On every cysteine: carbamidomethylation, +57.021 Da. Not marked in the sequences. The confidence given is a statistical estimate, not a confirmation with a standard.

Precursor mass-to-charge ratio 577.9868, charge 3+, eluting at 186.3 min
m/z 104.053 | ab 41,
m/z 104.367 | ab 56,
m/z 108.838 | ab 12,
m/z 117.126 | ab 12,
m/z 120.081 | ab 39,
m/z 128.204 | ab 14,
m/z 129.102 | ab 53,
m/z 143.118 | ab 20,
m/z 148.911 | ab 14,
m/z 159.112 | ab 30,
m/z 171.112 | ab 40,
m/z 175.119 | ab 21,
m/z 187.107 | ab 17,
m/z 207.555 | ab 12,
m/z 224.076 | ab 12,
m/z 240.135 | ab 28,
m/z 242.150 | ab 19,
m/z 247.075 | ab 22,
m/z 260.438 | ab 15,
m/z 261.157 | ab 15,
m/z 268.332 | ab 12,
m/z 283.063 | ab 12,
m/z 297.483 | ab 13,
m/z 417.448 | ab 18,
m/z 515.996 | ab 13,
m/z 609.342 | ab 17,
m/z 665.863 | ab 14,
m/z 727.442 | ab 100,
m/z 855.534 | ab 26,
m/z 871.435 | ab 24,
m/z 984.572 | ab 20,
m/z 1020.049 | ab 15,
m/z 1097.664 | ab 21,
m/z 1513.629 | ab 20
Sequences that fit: {"IGAMDFLEKPITLQR": "confident"}
Elemental formula: C78H130N20O22S | Monoisotopic mass: 1730.9389 Da | Mass error: -0.2 ppm | Share of listed intensity explained: 47% | Bonds covered: 7 of 14 | From protein: Response regulator receiver domain protein (L490_5118, A0ABR4RGH0) | Species: Bordetella bronchiseptica
Peak assignments: 104.053 is imm(M) | 120.081 is imm(F) | 143.118 is a2 | 171.112 is b2 | 175.119 is y1 | 242.150 is b3 | 247.075 is int MD | 261.157 is int FL | 727.442 is y6 | 855.534 is y7 | 984.572 is y8 | 1097.664 is y9

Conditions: Sample origin: Bordetella bronchiseptica. Sample conditions: material: cells; medium: Stainer-Scholte medium. Enzyme: trypsin. MS instrument: Q Exactive.